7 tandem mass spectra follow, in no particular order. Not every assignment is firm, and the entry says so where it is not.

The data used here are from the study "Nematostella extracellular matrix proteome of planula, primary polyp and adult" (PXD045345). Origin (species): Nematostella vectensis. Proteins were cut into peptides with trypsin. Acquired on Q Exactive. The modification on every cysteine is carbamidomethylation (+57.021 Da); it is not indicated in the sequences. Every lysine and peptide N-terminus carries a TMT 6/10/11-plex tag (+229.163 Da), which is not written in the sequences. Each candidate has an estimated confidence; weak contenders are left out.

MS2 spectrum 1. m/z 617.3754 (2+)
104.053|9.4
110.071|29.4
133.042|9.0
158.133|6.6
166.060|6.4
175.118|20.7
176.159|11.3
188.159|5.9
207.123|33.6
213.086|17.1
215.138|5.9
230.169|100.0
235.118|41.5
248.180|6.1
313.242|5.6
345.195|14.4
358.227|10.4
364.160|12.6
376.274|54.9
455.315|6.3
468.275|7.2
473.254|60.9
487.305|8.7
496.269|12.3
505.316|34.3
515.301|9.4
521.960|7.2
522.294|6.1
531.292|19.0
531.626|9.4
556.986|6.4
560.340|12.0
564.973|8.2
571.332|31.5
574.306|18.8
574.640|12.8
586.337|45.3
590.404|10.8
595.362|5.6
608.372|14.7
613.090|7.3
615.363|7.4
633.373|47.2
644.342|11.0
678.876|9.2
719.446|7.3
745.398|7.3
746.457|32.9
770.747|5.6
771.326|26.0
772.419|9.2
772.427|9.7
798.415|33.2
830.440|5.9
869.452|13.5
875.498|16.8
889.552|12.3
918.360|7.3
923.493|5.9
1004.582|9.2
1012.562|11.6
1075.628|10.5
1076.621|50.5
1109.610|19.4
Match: DGLETIK
Certainty: 55%
Other possibilities: DGLETLK, 5%
Leucine and isoleucine cannot be told apart here.
Fragment annotation (first sequence): 230.169 = cleaved tag, 345.195 = b1, 376.274 = y1, 487.305 = a3, 515.301 = b3, 590.404 = y3, 608.372 = prec-H2O²⁺, 644.342 = b4, 719.446 = y4, 889.552 = y6

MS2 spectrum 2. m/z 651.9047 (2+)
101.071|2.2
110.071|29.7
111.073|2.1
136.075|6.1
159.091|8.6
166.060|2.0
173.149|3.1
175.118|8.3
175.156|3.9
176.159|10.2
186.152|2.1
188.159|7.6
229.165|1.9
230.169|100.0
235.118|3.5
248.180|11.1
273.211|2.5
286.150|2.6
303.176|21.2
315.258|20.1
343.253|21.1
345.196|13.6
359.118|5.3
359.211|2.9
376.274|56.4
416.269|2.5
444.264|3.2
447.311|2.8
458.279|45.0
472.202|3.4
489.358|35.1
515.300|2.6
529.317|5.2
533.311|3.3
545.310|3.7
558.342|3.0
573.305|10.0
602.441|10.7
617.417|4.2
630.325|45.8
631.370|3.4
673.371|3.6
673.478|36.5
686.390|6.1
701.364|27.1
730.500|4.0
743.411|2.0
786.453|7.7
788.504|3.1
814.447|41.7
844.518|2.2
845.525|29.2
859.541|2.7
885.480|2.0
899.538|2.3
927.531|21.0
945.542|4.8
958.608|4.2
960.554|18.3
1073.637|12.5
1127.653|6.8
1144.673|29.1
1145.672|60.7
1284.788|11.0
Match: IDGDAIIK
Certainty: 98%
Other possibilities: none in contention
Chemical formula: C53[13C]8H105N11[15N]2O17
Share of listed intensity explained: 61%
Protein's organism: Nematostella vectensis
Fragment annotation: 230.169 = cleaved tag, 315.258 = a1, 343.253 = b1, 359.118 = internal-DGDA, 376.274 = y1, 458.279 = b2, 489.358 = y2, 515.300 = b3, 602.441 = y3, 630.325 = b4, 673.371 = a5, 673.478 = y4, 701.364 = b5, 786.453 = a6, 788.504 = y5, 814.447 = b6, 845.525 = y6, 899.538 = a7, 927.531 = b7, 960.554 = y7

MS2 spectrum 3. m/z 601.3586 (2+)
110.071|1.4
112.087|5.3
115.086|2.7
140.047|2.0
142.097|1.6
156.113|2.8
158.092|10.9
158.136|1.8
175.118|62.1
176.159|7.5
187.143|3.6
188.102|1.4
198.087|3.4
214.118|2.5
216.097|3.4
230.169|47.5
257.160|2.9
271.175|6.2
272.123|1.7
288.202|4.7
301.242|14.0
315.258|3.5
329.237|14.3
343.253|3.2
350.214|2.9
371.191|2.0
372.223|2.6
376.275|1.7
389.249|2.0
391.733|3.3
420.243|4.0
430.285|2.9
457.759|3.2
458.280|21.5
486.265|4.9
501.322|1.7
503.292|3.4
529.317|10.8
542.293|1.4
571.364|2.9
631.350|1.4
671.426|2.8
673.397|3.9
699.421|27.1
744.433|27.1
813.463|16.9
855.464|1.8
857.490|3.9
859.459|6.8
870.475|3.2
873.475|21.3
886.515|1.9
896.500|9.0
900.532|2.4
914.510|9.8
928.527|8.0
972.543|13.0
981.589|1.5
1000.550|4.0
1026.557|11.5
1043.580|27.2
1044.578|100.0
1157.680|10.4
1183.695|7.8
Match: IDLQTGAVR
Certainty: 95%
Other possibilities: none in contention
Chemical formula: C49[13C]4H93N14[15N]O16
Share of listed intensity explained: 41%
Protein's organism: Nematostella vectensis
Fragment annotation: 112.087 = R-NH3 immonium, 158.092 = y1-NH3, 175.118 = y1, 230.169 = cleaved tag, 257.160 = y2-NH3, 315.258 = a1, 343.253 = b1, 430.285 = a2, 458.280 = b2, 486.265 = y5-NH3, 503.292 = y5, 571.364 = b3, 631.350 = y6, 671.426 = a4, 699.421 = b4, 744.433 = y7, 857.490 = b6, 859.459 = y8, 900.532 = a7, 928.527 = b7
Probably co-isolated: VEAAVNTLR/2 at m/z 601.36, with 288.202 = y2, 389.249 = y3, 529.317 = b3, 673.397 = y6, 813.463 = b6, 873.475 = y8, 914.510 = b7

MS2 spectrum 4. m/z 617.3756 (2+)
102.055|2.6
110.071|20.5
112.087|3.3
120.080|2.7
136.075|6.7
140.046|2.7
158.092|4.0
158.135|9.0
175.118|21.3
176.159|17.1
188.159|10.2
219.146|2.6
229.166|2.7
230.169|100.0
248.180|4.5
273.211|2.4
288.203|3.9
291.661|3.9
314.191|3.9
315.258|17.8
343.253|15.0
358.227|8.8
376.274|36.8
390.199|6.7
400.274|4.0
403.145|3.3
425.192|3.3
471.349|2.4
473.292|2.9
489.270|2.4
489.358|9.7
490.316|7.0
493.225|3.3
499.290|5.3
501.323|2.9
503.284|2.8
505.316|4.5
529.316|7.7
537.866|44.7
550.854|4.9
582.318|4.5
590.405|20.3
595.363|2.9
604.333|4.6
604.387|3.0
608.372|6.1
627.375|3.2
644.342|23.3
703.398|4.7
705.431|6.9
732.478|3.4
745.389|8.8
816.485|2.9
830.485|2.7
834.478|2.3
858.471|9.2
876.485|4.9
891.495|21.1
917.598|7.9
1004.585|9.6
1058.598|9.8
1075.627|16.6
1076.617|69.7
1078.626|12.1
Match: IGEDTIK
Certainty: 85%
Other possibilities: none in contention
Chemical formula: C49[13C]8H98N10[15N]2O17
Share of listed intensity explained: 44%
Protein's organism: Nematostella vectensis
Fragment annotation: 102.055 = E immonium, 230.169 = cleaved tag, 315.258 = a1, 343.253 = b1, 376.274 = y1, 400.274 = b2, 403.145 = internal-GEDT, 471.349 = y2-H2O, 489.358 = y2, 501.323 = a3, 529.316 = b3, 590.405 = y3, 608.372 = prec-H2O²⁺, 644.342 = b4, 705.431 = y4, 745.389 = b5, 834.478 = y5, 858.471 = b6, 891.495 = y6

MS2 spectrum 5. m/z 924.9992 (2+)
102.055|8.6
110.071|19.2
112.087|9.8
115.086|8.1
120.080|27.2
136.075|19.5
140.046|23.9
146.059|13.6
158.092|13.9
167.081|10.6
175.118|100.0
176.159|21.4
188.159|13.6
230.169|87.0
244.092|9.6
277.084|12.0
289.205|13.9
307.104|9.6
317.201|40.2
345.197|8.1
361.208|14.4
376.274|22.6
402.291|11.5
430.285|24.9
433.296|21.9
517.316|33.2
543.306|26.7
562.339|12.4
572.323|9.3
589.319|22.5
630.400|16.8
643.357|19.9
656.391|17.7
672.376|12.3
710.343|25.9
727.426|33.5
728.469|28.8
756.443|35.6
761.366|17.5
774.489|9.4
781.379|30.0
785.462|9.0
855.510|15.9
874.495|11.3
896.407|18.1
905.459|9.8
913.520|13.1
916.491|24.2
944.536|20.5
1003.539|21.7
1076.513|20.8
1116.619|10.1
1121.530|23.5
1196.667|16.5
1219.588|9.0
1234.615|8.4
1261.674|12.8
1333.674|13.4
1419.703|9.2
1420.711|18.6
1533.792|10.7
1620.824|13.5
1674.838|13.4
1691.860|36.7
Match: SISICDTDLVLVER
Certainty: 95%
Other possibilities: none in contention
Chemical formula: C76[13C]4H138N19[15N]O27S
Share of listed intensity explained: 40%
Protein's organism: Nematostella vectensis
Fragment annotation: 102.055 = E immonium, 112.087 = R-NH3 immonium, 158.092 = y1-NH3, 175.118 = y1, 230.169 = cleaved tag, 289.205 = a1, 317.201 = b1, 402.291 = a2, 430.285 = b2, 517.316 = b3, 630.400 = b4, 728.469 = y6, 905.459 = b6, 916.491 = prec-NH3²⁺, 944.536 = y8, 1121.530 = b8, 1219.588 = y10, 1234.615 = b9, 1333.674 = b10, 1419.703 = y12

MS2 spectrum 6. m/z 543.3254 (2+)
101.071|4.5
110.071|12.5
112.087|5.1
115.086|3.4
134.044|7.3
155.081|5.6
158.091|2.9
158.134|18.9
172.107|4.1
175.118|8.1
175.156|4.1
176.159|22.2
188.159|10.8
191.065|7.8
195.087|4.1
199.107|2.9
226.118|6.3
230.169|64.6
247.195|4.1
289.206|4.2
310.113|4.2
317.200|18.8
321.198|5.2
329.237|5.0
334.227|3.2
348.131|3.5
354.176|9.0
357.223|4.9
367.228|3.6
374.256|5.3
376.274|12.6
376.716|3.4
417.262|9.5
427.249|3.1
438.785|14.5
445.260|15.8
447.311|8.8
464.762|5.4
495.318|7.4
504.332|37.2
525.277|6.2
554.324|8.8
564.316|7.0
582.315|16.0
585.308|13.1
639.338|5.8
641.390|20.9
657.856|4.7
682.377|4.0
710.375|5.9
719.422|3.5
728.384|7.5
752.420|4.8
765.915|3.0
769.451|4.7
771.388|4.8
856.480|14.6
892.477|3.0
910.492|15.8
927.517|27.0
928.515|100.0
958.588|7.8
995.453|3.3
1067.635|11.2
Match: no peptide assigned

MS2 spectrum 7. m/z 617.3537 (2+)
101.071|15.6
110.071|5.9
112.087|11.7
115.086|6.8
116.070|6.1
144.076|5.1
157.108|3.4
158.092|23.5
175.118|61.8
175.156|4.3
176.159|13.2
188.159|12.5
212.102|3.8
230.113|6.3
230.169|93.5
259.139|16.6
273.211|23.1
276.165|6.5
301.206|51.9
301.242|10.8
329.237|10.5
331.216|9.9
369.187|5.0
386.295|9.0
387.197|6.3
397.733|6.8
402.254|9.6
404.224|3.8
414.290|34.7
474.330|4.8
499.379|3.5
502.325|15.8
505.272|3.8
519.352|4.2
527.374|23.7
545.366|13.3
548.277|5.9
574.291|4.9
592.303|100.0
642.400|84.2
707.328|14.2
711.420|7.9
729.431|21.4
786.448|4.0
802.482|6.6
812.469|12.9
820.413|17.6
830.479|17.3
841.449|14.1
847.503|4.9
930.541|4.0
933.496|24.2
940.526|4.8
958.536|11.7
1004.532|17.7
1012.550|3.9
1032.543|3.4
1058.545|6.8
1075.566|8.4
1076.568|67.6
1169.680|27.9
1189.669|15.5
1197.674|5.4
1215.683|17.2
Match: no confident match